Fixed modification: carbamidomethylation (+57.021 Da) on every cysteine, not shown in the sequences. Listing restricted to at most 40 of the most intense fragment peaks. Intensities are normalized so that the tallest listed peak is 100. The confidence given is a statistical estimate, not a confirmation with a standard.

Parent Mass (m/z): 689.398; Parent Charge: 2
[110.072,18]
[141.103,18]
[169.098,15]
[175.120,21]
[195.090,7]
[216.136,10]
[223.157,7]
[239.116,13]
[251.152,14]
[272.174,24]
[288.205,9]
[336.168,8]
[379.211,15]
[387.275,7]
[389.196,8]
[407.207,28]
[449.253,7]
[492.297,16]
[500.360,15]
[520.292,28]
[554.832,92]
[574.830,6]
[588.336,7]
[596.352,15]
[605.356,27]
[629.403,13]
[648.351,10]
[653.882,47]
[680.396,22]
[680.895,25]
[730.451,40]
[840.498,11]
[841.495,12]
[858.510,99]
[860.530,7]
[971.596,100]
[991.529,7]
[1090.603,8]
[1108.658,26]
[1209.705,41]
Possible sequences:
- APTHLQTELVLR, probability 99%
Monoisotopic mass: 1376.7776 Da
Intensity explained: 93%
Bonds covered: 11 of 11
Protein match: Interleukin-17 receptor C (IL17RC, Q8NAC3)
Protein positions: 133-144
Peak assignments: 971.596 (y8), 858.510 (y7), 554.832 (y9^2), 653.882 (y11^2), 1209.705 (y10), 730.451 (y6), 407.207 (b4), 520.292 (b5), 605.356 (y10^2), 1108.658 (y9), 680.895 (precursor-H2O^2 M+1), 680.396 (precursor-H2O^2), 175.120 (y1), 110.072 (imm(H)), 141.103 (a2), 492.297 (a5), 379.211 (a4), 596.352 (y10-H2O^2), 169.098 (b2), 500.360 (y4), 251.152 (int. HL), 239.116 (int. TH), 629.403 (y5), 841.495 (y7-H2O M+1), 840.498 (y7-H2O), 648.351 (b6), 288.205 (y2), 1090.603 (b10), 336.168 (int. PTH), 389.196 (b4-H2O), 223.157 (int. HL-CO), 387.275 (y3), 991.529 (b9), 449.253 (int. PTHL)

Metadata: Species: Homo sapiens. The data were collected using HCD fragmentation.